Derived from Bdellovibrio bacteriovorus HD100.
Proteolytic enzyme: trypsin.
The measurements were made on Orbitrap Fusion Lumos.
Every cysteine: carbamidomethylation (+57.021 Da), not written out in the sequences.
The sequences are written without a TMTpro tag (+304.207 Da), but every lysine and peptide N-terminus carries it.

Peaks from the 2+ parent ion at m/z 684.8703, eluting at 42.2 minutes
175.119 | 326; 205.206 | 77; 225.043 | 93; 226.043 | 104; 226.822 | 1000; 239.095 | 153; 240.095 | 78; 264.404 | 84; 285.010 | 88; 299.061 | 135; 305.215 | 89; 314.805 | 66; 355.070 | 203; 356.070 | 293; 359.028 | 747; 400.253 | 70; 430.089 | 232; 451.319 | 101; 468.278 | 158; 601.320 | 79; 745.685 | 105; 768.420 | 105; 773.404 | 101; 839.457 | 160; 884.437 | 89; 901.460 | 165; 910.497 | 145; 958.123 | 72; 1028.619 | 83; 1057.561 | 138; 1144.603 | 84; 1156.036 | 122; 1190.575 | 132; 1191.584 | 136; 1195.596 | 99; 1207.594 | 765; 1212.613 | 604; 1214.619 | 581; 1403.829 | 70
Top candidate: YQTAAAFHR, 99%
Modifications: only the fixed ones
Elemental formula: C56[13C]7H94N16[15N]2O16
Calculated monoisotopic mass: 1367.7271 Da
Precursor mass error: -0.7 ppm
Share of listed intensity explained: 20%
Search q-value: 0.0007
Taxon: Bdellovibrio bacteriovorus
Ions assigned:
y1 175.119
tag ion 305.215
b1 468.278
y5 601.320
b4 768.420
y7 773.404
b5 839.457
y8-17 884.437
y8 901.460
b6 910.497
b7 1057.561